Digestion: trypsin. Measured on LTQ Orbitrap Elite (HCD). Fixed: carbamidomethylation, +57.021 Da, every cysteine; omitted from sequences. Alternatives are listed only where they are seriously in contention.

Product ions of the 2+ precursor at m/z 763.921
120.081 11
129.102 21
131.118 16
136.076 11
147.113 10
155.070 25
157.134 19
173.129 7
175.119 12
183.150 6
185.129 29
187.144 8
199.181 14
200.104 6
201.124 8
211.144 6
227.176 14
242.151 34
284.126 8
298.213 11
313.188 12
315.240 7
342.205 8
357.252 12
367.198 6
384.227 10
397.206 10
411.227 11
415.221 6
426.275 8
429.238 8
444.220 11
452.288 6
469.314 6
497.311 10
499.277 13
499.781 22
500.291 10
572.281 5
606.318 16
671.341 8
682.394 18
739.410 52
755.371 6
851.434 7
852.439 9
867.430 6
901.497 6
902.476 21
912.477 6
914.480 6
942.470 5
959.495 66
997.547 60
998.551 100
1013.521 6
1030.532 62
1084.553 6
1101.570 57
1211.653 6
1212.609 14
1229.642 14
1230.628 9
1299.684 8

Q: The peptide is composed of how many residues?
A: 15 residues in total.

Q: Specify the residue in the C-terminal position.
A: K, that is, lysine.

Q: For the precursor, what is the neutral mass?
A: The calculation (m/z − 1.00728) × 2 returns 1525.827 Da.

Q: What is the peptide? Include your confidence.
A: ALLQAAGYGPNNPLK
Confidence in the match: 99%

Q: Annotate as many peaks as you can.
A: y(1) at 147.113 | y(3) at 357.252 | y(6) at 682.394 | y(7) at 739.410 | y(8) at 902.476 | y(9) at 959.495 | y(10) at 1030.532 | y(11) at 1101.570 | y(12) at 1229.642 | b(2) at 185.129 | b(3) at 298.213 | b(4) at 426.275 | b(5) at 497.311 | y(1)-H2O at 129.102 | y(9)-NH3 at 942.470 | y(10)-NH3 at 1013.521 | y(11)-NH3 at 1084.553 | y(12)-NH3 at 1212.609 | a(2) at 157.134 | a(5) at 469.314 | internal PL-CO at 183.150 | internal LL-CO at 199.181 | internal QA at 200.104 | internal PL at 211.144 | internal LL at 227.176 | internal LQ at 242.151 | internal LQA at 313.188 | internal LQAA at 384.227 | Imm-Y at 136.076

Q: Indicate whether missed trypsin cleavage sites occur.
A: Count: 0.

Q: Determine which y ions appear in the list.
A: y1, y3, y6, y7, y8, y9, y10, y11 and y12.

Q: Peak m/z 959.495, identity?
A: For m/z 959.495, the assignment is y(9): the last 9 residues (GYGPNNPLK), charge 1+.